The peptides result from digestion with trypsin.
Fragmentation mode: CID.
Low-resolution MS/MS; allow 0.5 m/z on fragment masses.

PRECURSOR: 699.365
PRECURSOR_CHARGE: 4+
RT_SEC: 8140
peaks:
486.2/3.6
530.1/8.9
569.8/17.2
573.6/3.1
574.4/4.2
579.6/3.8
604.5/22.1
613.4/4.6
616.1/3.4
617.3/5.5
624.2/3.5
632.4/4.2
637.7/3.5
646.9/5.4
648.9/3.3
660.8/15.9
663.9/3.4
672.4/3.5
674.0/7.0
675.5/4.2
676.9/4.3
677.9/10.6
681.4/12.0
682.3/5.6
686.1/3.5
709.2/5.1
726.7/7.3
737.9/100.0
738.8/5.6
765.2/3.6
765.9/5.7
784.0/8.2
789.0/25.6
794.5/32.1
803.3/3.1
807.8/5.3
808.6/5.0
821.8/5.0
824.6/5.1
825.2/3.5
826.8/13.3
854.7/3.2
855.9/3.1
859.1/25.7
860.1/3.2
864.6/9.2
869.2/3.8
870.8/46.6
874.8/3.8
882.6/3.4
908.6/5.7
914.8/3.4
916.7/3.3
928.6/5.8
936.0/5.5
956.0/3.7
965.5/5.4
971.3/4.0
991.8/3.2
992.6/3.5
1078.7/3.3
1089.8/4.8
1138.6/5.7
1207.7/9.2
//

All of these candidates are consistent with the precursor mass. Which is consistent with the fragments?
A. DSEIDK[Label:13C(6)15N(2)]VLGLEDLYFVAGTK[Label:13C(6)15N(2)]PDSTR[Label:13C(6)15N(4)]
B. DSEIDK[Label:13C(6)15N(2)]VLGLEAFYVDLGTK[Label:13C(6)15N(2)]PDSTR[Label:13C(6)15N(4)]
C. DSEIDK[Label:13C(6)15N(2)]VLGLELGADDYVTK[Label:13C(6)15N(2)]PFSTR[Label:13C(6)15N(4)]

Best fit: C

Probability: 99%
Annotated peaks: y14+++ (530.1), b11++ (604.5), y5 (617.3), b12++ (660.8), y13++ (737.9), y14++ (794.5), y15++ (859.1), b24+++ (870.8), b8 (908.6), b9 (965.5), b10 (1078.7), b11 (1207.7)